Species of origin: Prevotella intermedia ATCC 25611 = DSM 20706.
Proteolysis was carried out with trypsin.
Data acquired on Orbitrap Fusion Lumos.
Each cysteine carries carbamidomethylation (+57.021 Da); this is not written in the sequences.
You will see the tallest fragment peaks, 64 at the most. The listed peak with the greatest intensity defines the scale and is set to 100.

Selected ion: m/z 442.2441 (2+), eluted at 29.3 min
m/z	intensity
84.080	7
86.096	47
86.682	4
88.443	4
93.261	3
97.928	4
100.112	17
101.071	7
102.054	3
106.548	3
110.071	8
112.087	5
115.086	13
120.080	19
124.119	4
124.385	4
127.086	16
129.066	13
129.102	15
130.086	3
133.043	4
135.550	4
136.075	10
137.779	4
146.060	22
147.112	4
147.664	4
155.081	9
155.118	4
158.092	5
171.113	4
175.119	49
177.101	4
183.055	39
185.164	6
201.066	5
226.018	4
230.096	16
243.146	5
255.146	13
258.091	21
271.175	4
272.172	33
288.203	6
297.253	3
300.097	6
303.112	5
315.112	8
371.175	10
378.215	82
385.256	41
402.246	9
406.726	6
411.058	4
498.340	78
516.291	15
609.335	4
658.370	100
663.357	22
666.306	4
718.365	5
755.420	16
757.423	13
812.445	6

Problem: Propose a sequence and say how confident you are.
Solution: AGPCILPR (secure, 99%)

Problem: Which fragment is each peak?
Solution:
| m/z | ion |
|---|---|
| 86.096 | imm. L/I |
| 101.071 | a2 |
| 112.087 | imm. R-NH3 |
| 127.086 | internal GP-CO |
| 129.066 | b2 |
| 133.043 | imm. C(cam) |
| 155.081 | internal GP |
| 158.092 | y1-NH3 |
| 175.119 | y1 |
| 230.096 | internal PC-CO |
| 255.146 | y2-NH3 |
| 258.091 | internal PC |
| 272.172 | y2 |
| 315.112 | internal GPC |
| 371.175 | internal PCI |
| 378.215 | y6^2 |
| 385.256 | y3 |
| 406.726 | y7^2 |
| 498.340 | y4 |
| 658.370 | y5 |
| 755.420 | y6 |
| 812.445 | y7 |

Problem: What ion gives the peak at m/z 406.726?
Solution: The ion at m/z 406.726 is y7^2, corresponding to the last 7 residues (GPCILPR), charge 2+.

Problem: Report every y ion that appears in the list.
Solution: y1, y2, y3, y4, y5, y6 and y7.

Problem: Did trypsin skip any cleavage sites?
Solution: Missed cleavages: none.